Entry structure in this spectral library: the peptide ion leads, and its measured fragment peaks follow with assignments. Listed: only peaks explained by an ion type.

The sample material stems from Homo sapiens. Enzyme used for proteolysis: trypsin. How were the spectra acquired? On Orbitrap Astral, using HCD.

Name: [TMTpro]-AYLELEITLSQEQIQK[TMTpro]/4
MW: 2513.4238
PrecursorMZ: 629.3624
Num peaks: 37
187.144 116 int IT-28
197.128 141 int IT-18
215.139 212 int IT
216.098 186 int SQ
225.123 64 int LE-18
240.098 79 int QE-18
242.150 37 int QI
243.133 253 int LE
258.108 110 int QE
281.679 93 y2-17(2+)
290.193 45 y2(2+)
305.214 71 tag ion
326.171 102 int EIT-18
344.181 38 int EIT
345.140 83 int SQE
368.156 33 int QEQ-18
376.252 197 b1
386.165 53 int QEQ
451.320 610 y1
458.224 32 int LSQE
473.198 73 int SQEQ
539.315 433 b2
561.367 97 y2-18
562.352 250 y2-17
579.380 665 y2
652.399 390 b3
692.464 270 y3
753.446 63 a4
781.443 999 b4
803.499 51 y4-17
820.521 80 y4
894.529 210 b5
949.569 43 y5
1023.572 322 b6
1136.659 37 b7
1164.651 42 y7
1219.697 41 b8-18
Match confidence: very high

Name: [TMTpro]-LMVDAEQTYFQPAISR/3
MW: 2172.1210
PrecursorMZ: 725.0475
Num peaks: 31
120.081 320 immonium F
136.075 459 immonium Y
169.097 221 int PA
175.119 238 y1
201.086 204 int AE
215.102 140 int VD
245.125 110 y2-17
262.150 274 y2
272.167 117 y5(2+)
276.134 164 int FQ
282.180 86 int PAI
305.214 198 tag ion
316.115 134 int DAE
358.208 87 y3-17
390.303 86 a1
418.300 440 b1
446.270 129 y4
526.296 141 y5-17
543.324 891 y5
549.339 769 b2
596.815 115 y10-18(2+)
648.404 469 b3
671.384 369 y6
763.434 999 b4
818.450 740 y7
834.469 550 b5
963.514 398 b6
981.511 421 y8
1082.561 273 y9
1174.613 105 b8-18
1192.630 85 b8
Match confidence: very high